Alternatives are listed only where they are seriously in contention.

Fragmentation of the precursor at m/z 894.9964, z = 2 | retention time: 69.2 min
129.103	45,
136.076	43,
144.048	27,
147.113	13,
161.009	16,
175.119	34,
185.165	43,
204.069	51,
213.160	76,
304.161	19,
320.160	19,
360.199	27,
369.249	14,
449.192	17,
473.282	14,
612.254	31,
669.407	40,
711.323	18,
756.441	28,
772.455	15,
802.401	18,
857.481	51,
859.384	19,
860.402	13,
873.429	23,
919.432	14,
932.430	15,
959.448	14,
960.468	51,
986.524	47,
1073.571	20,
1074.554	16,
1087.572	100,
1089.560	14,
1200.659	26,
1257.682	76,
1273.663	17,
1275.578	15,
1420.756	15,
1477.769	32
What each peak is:
ion	m/z
y1	175.12
y3	360.20
y4	473.28
y6	669.41
y7	756.44
y8	857.48
y9	986.52
y10	1087.57
y11	1200.66
y12	1257.68
y13	1420.76
y14	1477.77
b2	213.16
b4	369.25
a2	185.17
int. VGY	320.16
Y immonium	136.08
Likeliest peptide: VLVGYGLTETSPVIANR (high, 99%)
PTMs: none
Chemical formula: C80H133N21O25
Monoisotopic mass: 1787.9781 Da
Mass error: +0.1 ppm
Backbone bonds with an ion: 13 of 16
Organism: Ectocarpus siliculosus
Neutral mass: 1787.978 Da
Order not shown by the fragments: V1-L2, P12-V13, A15-N16

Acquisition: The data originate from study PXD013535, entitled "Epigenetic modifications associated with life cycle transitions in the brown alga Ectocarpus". The analysed material came from Ectocarpus siliculosus. Sample details: strain: Ec32; material: histones from isolated nuclei; extract: acid-extracted histones, SDS-PAGE gel band, protease digest. Proteolytic enzyme: trypsin. MS/MS on Q Exactive HF-X, fragmentation by HCD.